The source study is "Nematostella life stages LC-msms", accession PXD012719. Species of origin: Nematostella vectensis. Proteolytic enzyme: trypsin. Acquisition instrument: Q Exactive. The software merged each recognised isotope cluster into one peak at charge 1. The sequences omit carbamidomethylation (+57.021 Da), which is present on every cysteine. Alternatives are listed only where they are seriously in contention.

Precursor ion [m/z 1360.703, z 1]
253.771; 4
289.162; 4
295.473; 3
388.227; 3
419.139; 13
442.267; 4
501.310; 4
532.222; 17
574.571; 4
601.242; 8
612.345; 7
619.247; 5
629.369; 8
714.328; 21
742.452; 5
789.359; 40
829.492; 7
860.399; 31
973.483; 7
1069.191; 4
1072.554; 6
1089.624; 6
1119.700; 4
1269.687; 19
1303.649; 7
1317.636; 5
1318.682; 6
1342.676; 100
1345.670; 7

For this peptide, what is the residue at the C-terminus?
R, arginine.

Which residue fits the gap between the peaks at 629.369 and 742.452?
The gap equals 113.083 and corresponds to leucine or isoleucine (L/I), which has a residue mass of 113.084.

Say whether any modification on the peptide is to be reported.
Yes, this peptide carries cyclisation to pyroglutamate on the N-terminus.

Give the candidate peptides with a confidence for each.
* [-17.0265]-QCFLSLGALVNR, probability 0.99

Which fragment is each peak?
precursor-H2O: 1342.676
b7: 789.359
b8: 860.399
b6-H2O: 714.328
b4: 532.222
b3: 419.139
y6: 629.369
b9: 973.483
y6-NH3: 612.345
y8: 829.492
b10: 1072.554
y10: 1089.624
b5: 619.247
y7: 742.452
y4: 501.310
y2: 289.162
y3: 388.227

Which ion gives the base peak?
Ion precursor-H2O is the peak at m/z 1342.676: the whole peptide after loss of water.

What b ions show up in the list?
b3, b4, b5, b7, b8, b9 and b10.

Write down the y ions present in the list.
y2, y3, y4, y6, y7, y8 and y10.